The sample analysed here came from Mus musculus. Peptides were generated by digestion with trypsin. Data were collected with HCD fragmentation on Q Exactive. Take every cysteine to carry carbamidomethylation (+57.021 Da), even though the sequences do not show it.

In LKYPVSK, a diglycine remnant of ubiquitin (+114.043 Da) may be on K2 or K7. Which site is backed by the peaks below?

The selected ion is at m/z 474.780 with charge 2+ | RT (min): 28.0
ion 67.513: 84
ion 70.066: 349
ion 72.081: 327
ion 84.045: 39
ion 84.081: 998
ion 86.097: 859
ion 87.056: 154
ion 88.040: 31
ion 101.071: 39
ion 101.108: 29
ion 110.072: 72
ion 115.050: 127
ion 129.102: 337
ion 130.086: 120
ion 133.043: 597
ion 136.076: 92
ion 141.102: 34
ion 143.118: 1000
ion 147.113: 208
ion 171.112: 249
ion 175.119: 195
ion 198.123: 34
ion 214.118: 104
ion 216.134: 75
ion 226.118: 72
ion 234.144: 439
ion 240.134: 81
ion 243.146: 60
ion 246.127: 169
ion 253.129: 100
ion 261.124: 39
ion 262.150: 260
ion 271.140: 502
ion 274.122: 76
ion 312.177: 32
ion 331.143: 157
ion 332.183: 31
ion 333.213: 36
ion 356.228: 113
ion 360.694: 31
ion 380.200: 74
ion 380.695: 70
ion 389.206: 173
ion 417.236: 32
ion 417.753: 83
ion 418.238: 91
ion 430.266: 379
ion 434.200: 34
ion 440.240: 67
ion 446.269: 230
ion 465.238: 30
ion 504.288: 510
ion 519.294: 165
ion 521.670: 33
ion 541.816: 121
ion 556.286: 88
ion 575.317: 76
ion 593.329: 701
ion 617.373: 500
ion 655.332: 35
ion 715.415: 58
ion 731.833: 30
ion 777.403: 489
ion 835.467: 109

There is a fit between y2 at 234.144, y4 at 430.266 and y5 at 593.329 and K2, and none between y2 at 234.144, y4 at 430.266 and y5 at 593.329 and K7. Localized to K2: LK(+114.04)YPVSK.

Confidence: 0.99
Marked peaks: y1 = 147.113; y2 = 234.144; y3 = 333.213; y4 = 430.266; y5 = 593.329; y6 = 835.467; y6^2 = 418.238; b2 = 356.228; b3 = 519.294; b5 = 715.415; y1-H2O = 129.102; y1-NH3 = 130.086; y2-H2O = 216.134; y5-H2O = 575.317; P immonium = 70.066; V immonium = 72.081; K-NH3 immonium = 84.081; L/I immonium = 86.097; K immonium = 101.108; Y immonium = 136.076